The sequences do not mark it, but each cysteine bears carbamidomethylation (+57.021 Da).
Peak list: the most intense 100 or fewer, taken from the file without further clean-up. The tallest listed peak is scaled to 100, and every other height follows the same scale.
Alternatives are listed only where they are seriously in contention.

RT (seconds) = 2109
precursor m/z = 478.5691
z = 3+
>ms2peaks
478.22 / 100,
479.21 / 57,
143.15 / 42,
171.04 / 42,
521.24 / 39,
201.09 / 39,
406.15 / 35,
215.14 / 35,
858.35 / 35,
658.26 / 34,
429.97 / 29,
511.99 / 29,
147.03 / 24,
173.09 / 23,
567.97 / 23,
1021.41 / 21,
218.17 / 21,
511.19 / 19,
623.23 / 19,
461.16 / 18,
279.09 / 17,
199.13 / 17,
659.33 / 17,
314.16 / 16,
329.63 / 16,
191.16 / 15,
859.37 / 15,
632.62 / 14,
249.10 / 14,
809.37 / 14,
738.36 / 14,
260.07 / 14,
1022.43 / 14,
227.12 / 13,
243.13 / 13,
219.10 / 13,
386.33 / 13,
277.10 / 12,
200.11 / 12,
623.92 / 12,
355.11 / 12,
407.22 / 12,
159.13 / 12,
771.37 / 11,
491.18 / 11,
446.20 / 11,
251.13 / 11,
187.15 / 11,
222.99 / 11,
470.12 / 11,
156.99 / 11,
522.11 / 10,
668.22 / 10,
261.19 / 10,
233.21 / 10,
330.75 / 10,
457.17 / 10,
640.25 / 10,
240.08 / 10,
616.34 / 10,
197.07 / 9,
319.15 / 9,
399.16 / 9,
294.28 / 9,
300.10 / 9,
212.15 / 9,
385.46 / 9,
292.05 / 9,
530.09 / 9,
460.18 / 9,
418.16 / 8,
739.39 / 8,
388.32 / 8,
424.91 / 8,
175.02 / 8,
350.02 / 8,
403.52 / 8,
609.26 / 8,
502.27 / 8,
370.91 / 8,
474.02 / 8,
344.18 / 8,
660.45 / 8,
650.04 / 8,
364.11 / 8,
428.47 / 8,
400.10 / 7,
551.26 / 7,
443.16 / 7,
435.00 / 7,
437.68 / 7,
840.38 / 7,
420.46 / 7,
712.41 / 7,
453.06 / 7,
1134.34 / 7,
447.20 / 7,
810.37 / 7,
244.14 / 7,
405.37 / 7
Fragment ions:
147.03  y1 +K
319.15  y3 +GD
406.15  y4 +S
521.24  y5 +N[Deamidated]
658.26  y6 +H
329.63  y6^2
771.37  y7 +I
386.33  y7^2
858.35  y8 +S
429.97  y8^2
1021.41  y9 +Y
511.19  y9^2
567.97  y10^2 +L
632.62  y11^2 +E
171.04  b2 +VA
300.10  b3 +E
457.17  b8^2
143.15  a2
407.22  y4 13C
522.11  y5 13C
659.33  y6 13C
859.37  y8 13C
1022.43  y9 13C
Ranked matches:
- VAELYSIHN[Deamidated]SGDK [98%]
Modifications: deamidation on N9 | Molecular formula: C62H96N16O23 | Explained intensity: 33% | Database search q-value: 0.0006 | From protein: Cytospin-A (SPECC1L, Q69YQ0) | Location: 590-602 | Organism: Homo sapiens | Measured neutral mass: 1432.685 Da | Stretches of unproven order: V1-A2, G11-D12

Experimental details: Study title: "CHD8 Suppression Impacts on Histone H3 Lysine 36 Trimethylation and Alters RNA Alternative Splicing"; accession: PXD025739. This one is from Homo sapiens. Sample details: strain: iPSC-derived neural progenitor line GM8330-8; material: nuclear fraction; treatment: CHD8 immunoprecipitation (antibody NB100-60417, N-terminal); extract: co-immunoprecipitate, in-gel trypsin digest. Protease: trypsin. Note that the data were acquired on Orbitrap Fusion with HCD fragmentation. Fragments were measured at unit resolution, so match them within 0.5 m/z.